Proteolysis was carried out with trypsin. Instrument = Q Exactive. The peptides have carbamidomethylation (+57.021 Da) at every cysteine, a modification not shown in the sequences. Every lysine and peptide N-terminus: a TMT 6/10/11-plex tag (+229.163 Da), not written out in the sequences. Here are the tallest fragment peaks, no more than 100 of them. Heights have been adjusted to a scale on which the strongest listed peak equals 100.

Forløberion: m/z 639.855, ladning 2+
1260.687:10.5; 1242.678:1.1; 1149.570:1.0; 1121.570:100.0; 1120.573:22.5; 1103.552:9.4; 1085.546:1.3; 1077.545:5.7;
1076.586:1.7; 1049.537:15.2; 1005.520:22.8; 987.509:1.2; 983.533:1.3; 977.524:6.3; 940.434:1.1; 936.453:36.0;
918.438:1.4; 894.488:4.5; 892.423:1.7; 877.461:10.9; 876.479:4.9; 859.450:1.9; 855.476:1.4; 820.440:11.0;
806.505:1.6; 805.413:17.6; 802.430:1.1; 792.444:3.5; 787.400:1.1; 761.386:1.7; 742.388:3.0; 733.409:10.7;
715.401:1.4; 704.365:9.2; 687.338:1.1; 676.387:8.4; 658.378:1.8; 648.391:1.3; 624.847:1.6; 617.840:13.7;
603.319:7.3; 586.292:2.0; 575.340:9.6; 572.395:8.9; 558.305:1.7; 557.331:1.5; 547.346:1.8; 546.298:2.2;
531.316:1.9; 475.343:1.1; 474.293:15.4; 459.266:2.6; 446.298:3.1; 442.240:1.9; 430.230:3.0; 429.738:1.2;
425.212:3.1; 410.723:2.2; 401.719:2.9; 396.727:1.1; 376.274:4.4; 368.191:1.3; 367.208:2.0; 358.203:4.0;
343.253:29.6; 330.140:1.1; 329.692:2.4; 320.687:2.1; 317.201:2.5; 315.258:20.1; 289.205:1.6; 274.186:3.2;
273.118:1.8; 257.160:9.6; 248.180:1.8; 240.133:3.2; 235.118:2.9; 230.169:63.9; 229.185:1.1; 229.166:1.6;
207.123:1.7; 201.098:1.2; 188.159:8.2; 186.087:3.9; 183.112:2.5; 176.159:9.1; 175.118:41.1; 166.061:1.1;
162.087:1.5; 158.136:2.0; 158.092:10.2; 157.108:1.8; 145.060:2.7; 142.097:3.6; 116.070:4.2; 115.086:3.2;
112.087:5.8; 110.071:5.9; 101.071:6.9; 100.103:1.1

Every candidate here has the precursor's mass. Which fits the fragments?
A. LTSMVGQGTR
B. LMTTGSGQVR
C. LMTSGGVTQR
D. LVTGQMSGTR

Choice B, LMTTGSGQVR. How many b and y ions match? 3 for A, 16 for B, 7 for C and 3 for D.

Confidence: 0.99
Marked peaks: 175.118 = y1, 274.186 = y2, 459.266 = y4, 546.298 = y5, 603.319 = y6, 704.365 = y7, 805.413 = y8, 936.453 = y9, 343.253 = b1, 474.293 = b2, 575.340 = b3, 676.387 = b4, 733.409 = b5, 820.440 = b6, 877.461 = b7, 1005.520 = b8, 157.108 = y1-H2O, 158.092 = y1-NH3, 257.160 = y2-NH3, 442.240 = y4-NH3, 586.292 = y6-NH3, 687.338 = y7-NH3, 787.400 = y8-H2O, 918.438 = y9-H2O, 557.331 = b3-H2O, 658.378 = b4-H2O, 715.401 = b5-H2O, 802.430 = b6-H2O, 859.450 = b7-H2O, 987.509 = b8-H2O, 315.258 = a1, 446.298 = a2, 547.346 = a3, 648.391 = a4, 792.444 = a6, 977.524 = a8, 145.060 = GS internal, 186.087 = GQ internal, 273.118 = SGQ internal, 330.140 = GSGQ internal, 101.071 = immonium Q, 112.087 = immonium R-NH3, 230.169 = cleaved tag